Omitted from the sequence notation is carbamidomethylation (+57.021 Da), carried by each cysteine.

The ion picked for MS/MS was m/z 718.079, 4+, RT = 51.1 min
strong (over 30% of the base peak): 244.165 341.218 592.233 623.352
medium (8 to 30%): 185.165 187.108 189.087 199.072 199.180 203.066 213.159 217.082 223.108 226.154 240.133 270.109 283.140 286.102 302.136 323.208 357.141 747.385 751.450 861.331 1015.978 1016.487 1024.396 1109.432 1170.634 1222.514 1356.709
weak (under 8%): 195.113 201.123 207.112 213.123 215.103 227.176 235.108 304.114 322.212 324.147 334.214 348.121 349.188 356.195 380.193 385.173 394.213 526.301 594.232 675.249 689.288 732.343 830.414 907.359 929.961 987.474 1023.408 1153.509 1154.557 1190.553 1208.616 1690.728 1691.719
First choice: ASESVDSYGN(deam)SFMHWYQQKPGQPPK (fairly confident)
Elemental formula: C128H181N33O41S | Bond coverage: 11 of 24 | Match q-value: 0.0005 | Residues the ladder does not order: A1-Y8, S11-M13, Y16-Q18, G21-Q22, P24-K25
Labelled peaks:
  244.165 y2
  341.218 y3
  526.301 y5
  623.352 y6
  751.450 y7
  1170.634 y10
  1356.709 y11
  747.385 y12++
  929.961 y15++
  987.474 y16++
  1015.978 y17++
  226.154 y2-H2O
  323.208 y3-H2O
  270.109 b3-H2O
  357.141 b4-H2O
  283.140 internal-PGQ
  286.102 internal-SES-H2O
  302.136 internal-SVD
  304.114 internal-SES
  380.193 internal-PGQP
  1016.487 y17++ isotope

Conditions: Enzyme: trypsin. Run on Q Exactive, fragmented with HCD.